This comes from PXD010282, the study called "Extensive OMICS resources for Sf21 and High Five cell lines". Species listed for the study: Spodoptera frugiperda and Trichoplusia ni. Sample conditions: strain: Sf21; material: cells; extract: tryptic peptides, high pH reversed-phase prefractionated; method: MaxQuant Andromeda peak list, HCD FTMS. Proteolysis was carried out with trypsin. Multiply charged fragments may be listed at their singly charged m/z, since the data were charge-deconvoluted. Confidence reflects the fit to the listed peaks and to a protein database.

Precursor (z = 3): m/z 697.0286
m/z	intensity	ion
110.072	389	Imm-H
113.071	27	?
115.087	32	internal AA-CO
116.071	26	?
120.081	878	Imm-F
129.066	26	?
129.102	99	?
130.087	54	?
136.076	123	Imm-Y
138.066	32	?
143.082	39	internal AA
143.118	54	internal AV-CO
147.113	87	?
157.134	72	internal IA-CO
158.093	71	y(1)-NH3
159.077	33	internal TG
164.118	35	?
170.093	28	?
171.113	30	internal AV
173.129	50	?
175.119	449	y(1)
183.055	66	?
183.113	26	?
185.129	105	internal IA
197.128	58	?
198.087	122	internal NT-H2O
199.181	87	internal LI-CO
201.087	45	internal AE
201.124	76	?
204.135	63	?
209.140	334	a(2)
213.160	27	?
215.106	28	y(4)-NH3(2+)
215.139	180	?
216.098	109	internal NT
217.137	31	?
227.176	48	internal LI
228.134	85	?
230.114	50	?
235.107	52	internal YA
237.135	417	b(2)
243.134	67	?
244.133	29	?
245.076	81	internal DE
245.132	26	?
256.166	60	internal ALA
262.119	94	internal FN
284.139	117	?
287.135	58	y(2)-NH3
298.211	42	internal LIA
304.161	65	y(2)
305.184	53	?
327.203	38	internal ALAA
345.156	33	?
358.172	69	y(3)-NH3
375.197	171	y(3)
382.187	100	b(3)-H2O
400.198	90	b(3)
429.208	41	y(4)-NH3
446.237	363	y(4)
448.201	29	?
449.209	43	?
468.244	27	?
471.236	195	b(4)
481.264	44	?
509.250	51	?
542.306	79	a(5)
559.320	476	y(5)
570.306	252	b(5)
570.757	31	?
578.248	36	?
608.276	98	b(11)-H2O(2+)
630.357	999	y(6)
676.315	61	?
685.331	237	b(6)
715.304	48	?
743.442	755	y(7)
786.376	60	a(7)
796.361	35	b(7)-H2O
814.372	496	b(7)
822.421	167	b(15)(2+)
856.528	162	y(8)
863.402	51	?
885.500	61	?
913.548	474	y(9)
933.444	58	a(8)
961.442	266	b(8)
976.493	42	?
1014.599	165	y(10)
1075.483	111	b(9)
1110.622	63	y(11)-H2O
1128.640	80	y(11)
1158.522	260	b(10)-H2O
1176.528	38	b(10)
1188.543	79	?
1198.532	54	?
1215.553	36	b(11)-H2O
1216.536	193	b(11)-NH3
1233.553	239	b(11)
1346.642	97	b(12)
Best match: HVYAVDEFNTGLIALAAER [very high, 99%]
Monoisotopic mass: 2088.0640 Da | Backbone bonds with an ion: 17 of 18 | Precursor neutral mass: 2088.064 Da | Order not fixed by the main ion series: H1-V2